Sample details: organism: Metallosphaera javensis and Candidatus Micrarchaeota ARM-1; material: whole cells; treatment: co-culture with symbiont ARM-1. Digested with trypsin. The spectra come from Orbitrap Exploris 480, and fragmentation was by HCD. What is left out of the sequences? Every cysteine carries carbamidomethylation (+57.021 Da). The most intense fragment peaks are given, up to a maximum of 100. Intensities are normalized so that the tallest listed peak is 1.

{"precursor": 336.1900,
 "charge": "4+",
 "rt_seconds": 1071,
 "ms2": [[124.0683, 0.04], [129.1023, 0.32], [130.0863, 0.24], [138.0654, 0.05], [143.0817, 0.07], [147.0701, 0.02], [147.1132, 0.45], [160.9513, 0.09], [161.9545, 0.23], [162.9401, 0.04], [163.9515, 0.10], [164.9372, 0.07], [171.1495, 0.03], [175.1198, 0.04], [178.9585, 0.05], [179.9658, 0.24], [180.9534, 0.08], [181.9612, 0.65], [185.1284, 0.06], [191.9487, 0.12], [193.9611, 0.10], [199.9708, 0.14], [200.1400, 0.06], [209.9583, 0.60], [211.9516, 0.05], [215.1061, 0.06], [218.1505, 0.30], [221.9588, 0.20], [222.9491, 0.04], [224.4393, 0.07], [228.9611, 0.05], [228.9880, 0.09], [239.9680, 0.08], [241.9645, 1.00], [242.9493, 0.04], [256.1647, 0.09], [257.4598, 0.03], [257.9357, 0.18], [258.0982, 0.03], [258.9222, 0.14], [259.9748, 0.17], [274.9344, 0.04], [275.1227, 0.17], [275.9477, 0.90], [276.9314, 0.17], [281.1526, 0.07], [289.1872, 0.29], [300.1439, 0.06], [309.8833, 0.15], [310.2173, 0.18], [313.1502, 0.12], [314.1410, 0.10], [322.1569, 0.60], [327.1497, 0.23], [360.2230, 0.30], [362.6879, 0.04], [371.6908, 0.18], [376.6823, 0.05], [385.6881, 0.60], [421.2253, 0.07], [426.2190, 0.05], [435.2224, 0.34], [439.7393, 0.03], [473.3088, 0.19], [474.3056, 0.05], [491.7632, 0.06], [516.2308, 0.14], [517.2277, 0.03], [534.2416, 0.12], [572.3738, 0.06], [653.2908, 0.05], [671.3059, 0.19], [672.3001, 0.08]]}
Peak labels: y1-H2O at 129.1023, y1-NH3 at 130.0863, b2++ at 138.0654, y1 at 147.1132, y2-H2O at 200.1400, y2 at 218.1505, b6+++ at 224.4393, int(LAA) at 256.1647, b7+++ at 257.4598, b2 at 275.1227, y3 at 289.1872, b6-H2O++ at 327.1497, y4 at 360.2230, b7-H2O++ at 376.6823, b7++ at 385.6881, b8-H2O++ at 426.2190, b8++ at 435.2224, y5 at 473.3088, b9++ at 491.7632, b5-H2O at 516.2308, b5 at 534.2416, y6 at 572.3738, b6-H2O at 653.2908, b6 at 671.3059
Assignment: HHTGTHVVLAAAK - almost certain
Calculated mass: 1340.7313 Da | Precursor mass error: -0.3 ppm | Intensity explained: 36% | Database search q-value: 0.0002 | Observed mass: 1340.731 Da